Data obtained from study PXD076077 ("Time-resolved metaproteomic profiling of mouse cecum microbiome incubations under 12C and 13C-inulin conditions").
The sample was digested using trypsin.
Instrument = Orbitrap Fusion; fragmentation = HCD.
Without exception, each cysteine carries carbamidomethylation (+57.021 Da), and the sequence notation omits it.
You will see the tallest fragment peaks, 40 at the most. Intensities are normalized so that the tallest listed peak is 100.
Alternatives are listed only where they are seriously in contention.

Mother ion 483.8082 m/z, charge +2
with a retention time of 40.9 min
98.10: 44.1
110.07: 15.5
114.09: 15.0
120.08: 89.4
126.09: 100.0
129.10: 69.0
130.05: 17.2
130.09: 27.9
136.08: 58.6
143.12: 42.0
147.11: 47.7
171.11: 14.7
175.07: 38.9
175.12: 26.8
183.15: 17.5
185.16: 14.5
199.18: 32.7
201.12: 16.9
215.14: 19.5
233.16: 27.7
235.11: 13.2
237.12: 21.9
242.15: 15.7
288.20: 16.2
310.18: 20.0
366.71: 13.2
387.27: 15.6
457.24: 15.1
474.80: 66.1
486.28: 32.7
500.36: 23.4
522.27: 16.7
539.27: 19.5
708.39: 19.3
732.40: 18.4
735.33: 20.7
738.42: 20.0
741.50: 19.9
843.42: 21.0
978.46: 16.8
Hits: {"QPLQLVLR": "long shot", "QPLQIVLR": "long shot", "QPLQLVIR": "long shot"}
Annotation for the leading candidate:
mz,ion
175.12,y1
288.20,y2
387.27,y3
474.80,p-H2O++
500.36,y4
741.50,y6